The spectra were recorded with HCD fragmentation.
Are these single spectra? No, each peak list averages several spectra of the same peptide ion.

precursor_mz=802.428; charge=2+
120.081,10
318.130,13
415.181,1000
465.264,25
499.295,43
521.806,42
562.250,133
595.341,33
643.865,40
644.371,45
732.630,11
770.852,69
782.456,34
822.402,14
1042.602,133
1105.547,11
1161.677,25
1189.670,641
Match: RTVAAPSVFIFPPSD
Confidence: good
Formula: C75H114N18O21 | Calculated mass: 1602.8406 Da | Matched intensity: 97% | Bond coverage: 6 of 14
Ion assignments:
318.130	y3
415.181	y4
562.250	y5
822.402	y7
1105.547	y10
499.295	b5
782.456	b8
465.264	b9(2+)
1042.602	b10
521.806	b10(2+)
1189.670	b11
595.341	b11(2+)
643.865	b12(2+)
1161.677	a11
120.081	imm. F
644.371	b12(2+) M+1